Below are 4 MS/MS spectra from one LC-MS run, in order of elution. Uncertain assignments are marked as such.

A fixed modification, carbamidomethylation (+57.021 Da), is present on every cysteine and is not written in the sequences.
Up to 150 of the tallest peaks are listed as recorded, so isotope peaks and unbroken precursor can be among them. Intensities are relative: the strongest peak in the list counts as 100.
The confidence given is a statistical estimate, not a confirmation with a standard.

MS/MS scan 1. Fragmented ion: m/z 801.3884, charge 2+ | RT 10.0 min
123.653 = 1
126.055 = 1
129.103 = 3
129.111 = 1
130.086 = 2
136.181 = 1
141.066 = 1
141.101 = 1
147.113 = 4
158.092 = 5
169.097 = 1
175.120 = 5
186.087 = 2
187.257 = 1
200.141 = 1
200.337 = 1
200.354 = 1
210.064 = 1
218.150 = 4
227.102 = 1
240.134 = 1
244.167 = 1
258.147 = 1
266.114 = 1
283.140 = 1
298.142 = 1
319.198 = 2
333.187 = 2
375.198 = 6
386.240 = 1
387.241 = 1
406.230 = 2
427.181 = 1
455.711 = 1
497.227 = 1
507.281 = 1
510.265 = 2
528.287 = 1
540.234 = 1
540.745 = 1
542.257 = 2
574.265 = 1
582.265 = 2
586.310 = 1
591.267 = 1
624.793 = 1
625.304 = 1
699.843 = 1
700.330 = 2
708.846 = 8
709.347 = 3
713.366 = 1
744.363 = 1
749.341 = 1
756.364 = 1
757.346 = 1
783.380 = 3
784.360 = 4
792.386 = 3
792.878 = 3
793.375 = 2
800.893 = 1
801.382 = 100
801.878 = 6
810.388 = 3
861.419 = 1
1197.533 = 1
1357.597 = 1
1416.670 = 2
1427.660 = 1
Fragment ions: 129.103 [y(1)-H2O], 130.086 [y(1)-NH3], 141.101 [int AP-CO], 147.113 [y(1)], 158.092 [a(2)], 169.097 [int AP], 186.087 [b(2)], 200.141 [y(2)-H2O], 218.150 [y(2)], 240.134 [int APA], 266.114 [b(3)-NH3], 283.140 [b(3)], 319.198 [y(3)], 406.230 [y(4)], 507.281 [y(5)], 624.793 [y(12)^2], 625.304 [int PAANRN[Deamidated]], 699.843 [y(14)-H2O^2], 700.330 [y(14)-NH3^2], 708.846 [y(14)^2], 709.347 [y(14)^2 13C], 744.363 [y(15)^2], 792.386 [y(8)], 792.878 [precursor-NH3^2], 793.375 [precursor-NH3^2 13C], 801.382 [precursor^2], 801.878 [precursor^2 13C], 810.388 [b(8)], 1416.670 [y(14)]
Proposed sequence: NAPAANRN[Deamidated]GNNTSTAK (firm)

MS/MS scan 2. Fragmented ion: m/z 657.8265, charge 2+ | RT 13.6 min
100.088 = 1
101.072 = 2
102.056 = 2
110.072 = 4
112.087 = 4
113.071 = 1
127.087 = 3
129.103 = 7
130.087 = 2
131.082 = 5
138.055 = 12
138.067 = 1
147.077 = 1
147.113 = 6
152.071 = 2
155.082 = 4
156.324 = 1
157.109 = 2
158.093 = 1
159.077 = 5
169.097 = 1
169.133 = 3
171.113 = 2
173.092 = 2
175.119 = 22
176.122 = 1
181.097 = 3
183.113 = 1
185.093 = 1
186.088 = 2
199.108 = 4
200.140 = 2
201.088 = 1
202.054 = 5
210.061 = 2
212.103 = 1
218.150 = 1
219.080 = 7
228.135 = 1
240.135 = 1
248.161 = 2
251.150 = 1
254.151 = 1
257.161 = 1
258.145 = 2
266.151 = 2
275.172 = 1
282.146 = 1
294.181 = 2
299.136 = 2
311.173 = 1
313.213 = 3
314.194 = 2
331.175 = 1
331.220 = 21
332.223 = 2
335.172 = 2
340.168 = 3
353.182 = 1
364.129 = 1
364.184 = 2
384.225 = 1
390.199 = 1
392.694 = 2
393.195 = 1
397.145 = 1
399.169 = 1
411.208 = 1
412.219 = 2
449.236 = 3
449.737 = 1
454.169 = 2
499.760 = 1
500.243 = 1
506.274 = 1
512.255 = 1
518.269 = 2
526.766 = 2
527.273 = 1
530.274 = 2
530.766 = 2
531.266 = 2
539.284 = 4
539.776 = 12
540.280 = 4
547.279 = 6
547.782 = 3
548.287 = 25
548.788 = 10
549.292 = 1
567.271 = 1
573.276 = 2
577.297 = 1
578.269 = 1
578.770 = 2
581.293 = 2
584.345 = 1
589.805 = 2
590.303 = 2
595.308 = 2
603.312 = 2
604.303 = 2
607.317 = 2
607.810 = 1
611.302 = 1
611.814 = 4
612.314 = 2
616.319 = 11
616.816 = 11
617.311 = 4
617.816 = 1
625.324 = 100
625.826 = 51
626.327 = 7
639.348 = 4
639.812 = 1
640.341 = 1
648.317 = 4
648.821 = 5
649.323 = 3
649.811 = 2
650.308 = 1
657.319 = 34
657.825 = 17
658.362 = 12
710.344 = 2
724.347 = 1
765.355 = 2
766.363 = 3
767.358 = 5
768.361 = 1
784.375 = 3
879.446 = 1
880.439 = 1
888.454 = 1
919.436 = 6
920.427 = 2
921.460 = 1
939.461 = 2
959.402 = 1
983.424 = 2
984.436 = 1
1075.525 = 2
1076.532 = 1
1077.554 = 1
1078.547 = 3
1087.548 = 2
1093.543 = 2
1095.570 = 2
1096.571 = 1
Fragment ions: 110.072 [immonium H], 112.087 [immonium R-NH3], 155.082 [b(2)-CH4SO], 157.109 [y(1)-H2O], 158.093 [y(1)-NH3], 175.119 [y(1)], 176.122 [y(1) 13C], 219.080 [b(2)], 313.213 [y(2)-H2O], 314.194 [y(2)-NH3], 331.220 [y(2)], 332.223 [y(2) 13C], 353.182 [b(4)-CH4SO], 364.184 [y(6)^2], 392.694 [y(7)^2], 393.195 [y(7)^2 13C], 397.145 [int HGSD], 399.169 [b(4)-H2O], 449.236 [y(8)^2], 449.737 [y(8)^2 13C], 499.760 [y(9)^2], 506.274 [int PTIGH], 512.255 [b(5)-H2O], 539.284 [y(10)-H2O^2], 539.776 [y(10)-NH3^2], 540.280 [y(10)-NH3^2 13C], 548.287 [y(10)^2], 548.788 [y(10)^2 13C], 549.292 [y(10)^2 13C2], 573.276 [y(5)-NH3], 625.324 [precursor-CH4SO^2], 625.826 [precursor-CH4SO^2 13C], 626.327 [precursor-CH4SO^2 13C2], 648.317 [precursor-H2O^2], 648.821 [precursor-H2O^2 13C], 649.323 [precursor-H2O^2 13C2], 657.319 [precursor^2], 657.825 [precursor^2 13C], 724.347 [b(7)], 767.358 [y(7)-NH3], 768.361 [y(7)-NH3 13C], 784.375 [y(7)], 880.439 [y(8)-NH3], 983.424 [b(10)], 984.436 [b(10) 13C], 1075.525 [b(11)-CH4SO], 1076.532 [b(11)-CH4SO 13C], 1077.554 [y(10)-H2O], 1078.547 [y(10)-NH3], 1095.570 [y(10)], 1096.571 [y(10) 13C]
Proposed sequence: AM[Oxidation]PTIGHGSDRR as its M+1 isotope (firm)

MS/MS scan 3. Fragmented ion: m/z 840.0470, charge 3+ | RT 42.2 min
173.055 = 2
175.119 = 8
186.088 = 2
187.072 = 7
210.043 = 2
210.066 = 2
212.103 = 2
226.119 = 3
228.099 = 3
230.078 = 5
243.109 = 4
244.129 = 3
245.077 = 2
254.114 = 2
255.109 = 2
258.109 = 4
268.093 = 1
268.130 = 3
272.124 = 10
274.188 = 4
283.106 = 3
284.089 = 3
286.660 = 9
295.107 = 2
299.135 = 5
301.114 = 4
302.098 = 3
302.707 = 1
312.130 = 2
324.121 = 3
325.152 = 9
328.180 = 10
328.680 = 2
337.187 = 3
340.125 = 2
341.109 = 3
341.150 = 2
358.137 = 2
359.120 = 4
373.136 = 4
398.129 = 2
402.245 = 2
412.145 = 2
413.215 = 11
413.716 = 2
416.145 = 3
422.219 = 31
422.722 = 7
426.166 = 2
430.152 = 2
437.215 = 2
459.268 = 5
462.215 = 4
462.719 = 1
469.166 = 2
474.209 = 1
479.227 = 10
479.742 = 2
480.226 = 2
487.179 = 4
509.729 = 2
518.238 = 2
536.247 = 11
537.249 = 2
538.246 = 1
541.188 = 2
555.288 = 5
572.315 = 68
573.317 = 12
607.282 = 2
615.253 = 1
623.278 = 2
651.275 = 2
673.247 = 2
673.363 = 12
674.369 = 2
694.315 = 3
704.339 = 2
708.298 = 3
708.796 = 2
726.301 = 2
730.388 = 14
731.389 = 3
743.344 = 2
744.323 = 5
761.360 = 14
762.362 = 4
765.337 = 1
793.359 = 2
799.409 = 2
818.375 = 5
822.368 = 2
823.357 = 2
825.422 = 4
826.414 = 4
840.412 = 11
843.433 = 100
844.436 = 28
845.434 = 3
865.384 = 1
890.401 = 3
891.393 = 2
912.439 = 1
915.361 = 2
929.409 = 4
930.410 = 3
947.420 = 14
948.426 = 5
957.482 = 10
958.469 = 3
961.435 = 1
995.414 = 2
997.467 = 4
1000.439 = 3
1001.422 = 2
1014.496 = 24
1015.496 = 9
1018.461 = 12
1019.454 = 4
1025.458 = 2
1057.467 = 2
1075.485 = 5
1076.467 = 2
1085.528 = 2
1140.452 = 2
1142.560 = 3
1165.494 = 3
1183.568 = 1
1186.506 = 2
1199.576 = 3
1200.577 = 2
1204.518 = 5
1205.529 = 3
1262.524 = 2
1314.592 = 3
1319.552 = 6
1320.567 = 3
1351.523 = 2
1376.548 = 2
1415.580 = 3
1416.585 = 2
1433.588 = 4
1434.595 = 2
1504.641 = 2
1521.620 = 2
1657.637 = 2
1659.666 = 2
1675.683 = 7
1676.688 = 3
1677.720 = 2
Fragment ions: 173.055 [int DG], 175.119 [y(1)], 186.088 [int QG], 187.072 [int GE], 212.103 [int GPG], 226.119 [int PQ], 228.099 [int NP[Oxidation]], 230.078 [int DGG], 243.109 [int AGN], 245.077 [int ED], 254.114 [int P[Oxidation]GT-H2O], 258.109 [int GEA], 268.130 [b(3)], 272.124 [int P[Oxidation]GT], 274.188 [y(2)], 284.089 [int GED-H2O], 286.660 [y(5)^2], 299.135 [int P[Oxidation]GQ], 301.114 [int DGGA], 302.098 [int GED], 325.152 [b(4)], 328.180 [y(6)-H2O^2], 328.680 [y(6)-H2O^2 13C], 337.187 [y(6)^2], 359.120 [int GEDG], 373.136 [int AGED], 402.245 [y(3)], 413.215 [y(8)-H2O^2], 413.716 [y(8)-H2O^2 13C], 422.219 [y(8)^2], 422.722 [y(8)^2 13C], 437.215 [int PGGPQ], 459.268 [y(4)], 479.227 [b(6)], 480.226 [b(6) 13C], 518.238 [b(7)-H2O], 536.247 [b(7)], 537.249 [b(7) 13C], 555.288 [y(5)-NH3], 572.315 [y(5)], 573.317 [y(5) 13C], 673.363 [y(6)], 674.369 [y(6) 13C], 730.388 [y(7)], 731.389 [y(7) 13C], 743.344 [b(9)-H2O], 744.323 [b(9)-NH3], 761.360 [b(9)], 762.362 [b(9) 13C], 818.375 [b(10)], 825.422 [y(8)-H2O], 826.414 [y(8)-NH3], 843.433 [y(8)], 844.436 [y(8) 13C], 845.434 [y(8) 13C2], 929.409 [b(11)-H2O], 930.410 [b(11)-H2O 13C], 947.420 [b(11)], 948.426 [b(11) 13C], 957.482 [y(9)], 997.467 [y(10)-NH3], 1000.439 [b(12)-H2O], 1001.422 [b(12)-NH3], 1014.496 [y(10)], 1015.496 [y(10) 13C], 1018.461 [b(12)], 1057.467 [b(13)-H2O], 1075.485 [b(13)], 1085.528 [y(11)], 1142.560 [y(12)], 1186.506 [b(14)-H2O], 1199.576 [y(13)], 1200.577 [y(13) 13C], 1204.518 [b(14)], 1205.529 [b(14) 13C], 1314.592 [y(14)], 1319.552 [b(15)], 1320.567 [b(15) 13C], 1415.580 [b(17)-H2O], 1416.585 [b(17)-H2O 13C], 1433.588 [b(17)], 1434.595 [b(17) 13C], 1504.641 [b(18)], 1675.683 [b(20)], 1676.688 [b(20) 13C]
Proposed sequence: GPP[Oxidation]GPGGPQGEAGEDGGAGNP[Oxidation]GTP[Oxidation]GQVR (fair)

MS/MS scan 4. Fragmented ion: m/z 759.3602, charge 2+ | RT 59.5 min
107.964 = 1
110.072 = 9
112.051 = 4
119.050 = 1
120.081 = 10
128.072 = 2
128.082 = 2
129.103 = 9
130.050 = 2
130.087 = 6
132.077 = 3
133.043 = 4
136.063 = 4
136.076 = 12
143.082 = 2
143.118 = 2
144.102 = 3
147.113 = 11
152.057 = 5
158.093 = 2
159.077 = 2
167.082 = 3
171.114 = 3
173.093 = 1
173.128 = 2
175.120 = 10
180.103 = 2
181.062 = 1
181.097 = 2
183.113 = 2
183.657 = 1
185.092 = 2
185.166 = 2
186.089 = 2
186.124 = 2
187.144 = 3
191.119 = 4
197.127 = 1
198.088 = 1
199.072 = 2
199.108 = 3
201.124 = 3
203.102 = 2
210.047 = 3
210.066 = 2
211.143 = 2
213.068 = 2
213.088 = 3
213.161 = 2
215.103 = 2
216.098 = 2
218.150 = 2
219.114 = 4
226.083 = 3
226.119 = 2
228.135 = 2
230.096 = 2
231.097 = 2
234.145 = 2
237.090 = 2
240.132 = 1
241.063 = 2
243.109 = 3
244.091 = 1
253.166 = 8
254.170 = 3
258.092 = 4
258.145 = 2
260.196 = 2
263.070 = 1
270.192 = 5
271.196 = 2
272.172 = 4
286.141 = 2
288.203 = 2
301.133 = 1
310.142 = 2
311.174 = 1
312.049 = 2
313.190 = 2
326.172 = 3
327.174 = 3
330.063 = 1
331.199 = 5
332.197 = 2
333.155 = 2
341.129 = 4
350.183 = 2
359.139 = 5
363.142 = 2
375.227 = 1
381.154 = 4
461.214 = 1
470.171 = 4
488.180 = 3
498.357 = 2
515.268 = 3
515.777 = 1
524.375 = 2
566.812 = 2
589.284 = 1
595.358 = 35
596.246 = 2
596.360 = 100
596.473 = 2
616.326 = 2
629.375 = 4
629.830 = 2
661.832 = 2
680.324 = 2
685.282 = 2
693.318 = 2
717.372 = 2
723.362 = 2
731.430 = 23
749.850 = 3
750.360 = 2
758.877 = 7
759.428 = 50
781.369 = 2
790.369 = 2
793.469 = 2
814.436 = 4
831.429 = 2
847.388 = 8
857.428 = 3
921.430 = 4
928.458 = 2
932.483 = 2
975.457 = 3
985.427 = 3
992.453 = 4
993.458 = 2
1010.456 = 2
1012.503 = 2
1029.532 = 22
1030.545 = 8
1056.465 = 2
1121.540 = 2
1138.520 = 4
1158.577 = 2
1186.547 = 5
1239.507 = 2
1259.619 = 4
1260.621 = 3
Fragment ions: 133.043 [a(1)], 158.093 [y(1)-NH3], 175.120 [y(1)], 230.096 [a(2)], 258.092 [b(2)], 270.192 [y(2)-H2O], 271.196 [y(2)-H2O 13C], 288.203 [y(2)], 341.129 [b(3)-H2O], 359.139 [b(3)], 470.171 [b(4)-H2O], 488.180 [b(4)], 515.268 [y(9)^2], 629.375 [y(5)], 749.850 [precursor-H2O^2], 831.429 [y(7)], 932.483 [y(8)], 1012.503 [y(9)-NH3], 1029.532 [y(9)], 1030.545 [y(9) 13C], 1158.577 [y(10)], 1259.619 [y(11)], 1260.621 [y(11) 13C]
Proposed sequence: CPTEPTSDNNIIR as its M+1 isotope (firm)

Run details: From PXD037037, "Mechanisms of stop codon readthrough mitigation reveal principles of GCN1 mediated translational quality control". The study covers Caenorhabditis elegans and Homo sapiens. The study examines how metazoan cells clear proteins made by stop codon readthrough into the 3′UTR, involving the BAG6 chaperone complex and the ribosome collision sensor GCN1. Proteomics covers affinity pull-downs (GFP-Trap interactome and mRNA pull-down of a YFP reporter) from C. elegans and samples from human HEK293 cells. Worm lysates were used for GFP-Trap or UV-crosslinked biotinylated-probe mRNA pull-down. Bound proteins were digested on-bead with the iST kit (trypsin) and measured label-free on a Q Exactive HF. The peptides result from digestion with trypsin. Acquisition details: instrument Q Exactive HF, fragmentation HCD.